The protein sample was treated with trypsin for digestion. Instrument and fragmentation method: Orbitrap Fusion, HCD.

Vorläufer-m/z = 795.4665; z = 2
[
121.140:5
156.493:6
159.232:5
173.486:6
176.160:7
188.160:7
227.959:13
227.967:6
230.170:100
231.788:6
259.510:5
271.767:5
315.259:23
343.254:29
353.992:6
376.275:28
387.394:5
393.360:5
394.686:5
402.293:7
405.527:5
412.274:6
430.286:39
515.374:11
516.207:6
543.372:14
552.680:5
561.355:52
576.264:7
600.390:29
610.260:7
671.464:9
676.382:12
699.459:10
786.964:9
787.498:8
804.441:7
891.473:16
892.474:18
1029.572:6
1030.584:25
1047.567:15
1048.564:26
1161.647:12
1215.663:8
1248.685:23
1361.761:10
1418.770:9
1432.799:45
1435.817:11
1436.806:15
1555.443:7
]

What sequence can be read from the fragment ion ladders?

Neutral mass 1588.918 Da (precursor m/z 795.4665, 2+).

y series | from C-terminus | start H2O + H+ (19.018):
y1 376.275: +357.257 = K(+229.16)
y3 561.355: +185.080 = a gap that could be A + N, or G + Q
y4 676.382: +115.027 = D
y5 804.441: +128.059 = Q
y6 891.473: +87.032 = S
y? 1047.567: +156.094 = a gap that could be R, or G + V
End of the y ladder to MH+: 542.36 = unidentified residues

Start at 1.007 (a proton) and follow the b series from the N-terminus:
b1 343.254: +342.247 = L/I with the terminal +229.16
b2 430.286: +87.032 = S
b3 543.372: +113.086 = L/I
b4 600.390: +57.018 = G
b5 699.459: +99.069 = V
b? 1029.572: +330.113 = unidentified residues
The last b ion falls 542.34 short of MH+ minus water, which corresponds to unidentified residues

Together the steps give (+229.16)-LSLGVSQD[gap 185.080]K(+229.16), with each open stretch written as its mass. Leu and Ile weigh the same, so both are written L.

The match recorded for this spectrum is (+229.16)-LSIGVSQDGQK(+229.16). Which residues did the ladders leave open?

- GQ: calculated 185.080, observed 185.080
The peptide's calculated mass is 1588.919 Da.

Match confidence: 99%
Matched peaks: y1+ = 376.275 | y3+ = 561.355 | y4+ = 676.382 | y5+ = 804.441 | y6+ = 891.473 | y8+ = 1047.567 | b1+ = 343.254 | b2+ = 430.286 | b3+ = 543.372 | b4+ = 600.390 | b5+ = 699.459 | b8+ = 1029.572 | b2-H2O+ = 412.274 | a1+ = 315.259 | a2+ = 402.293 | a3+ = 515.374 | a5+ = 671.464 | whole tag = 230.170 | y6+ isotope = 892.474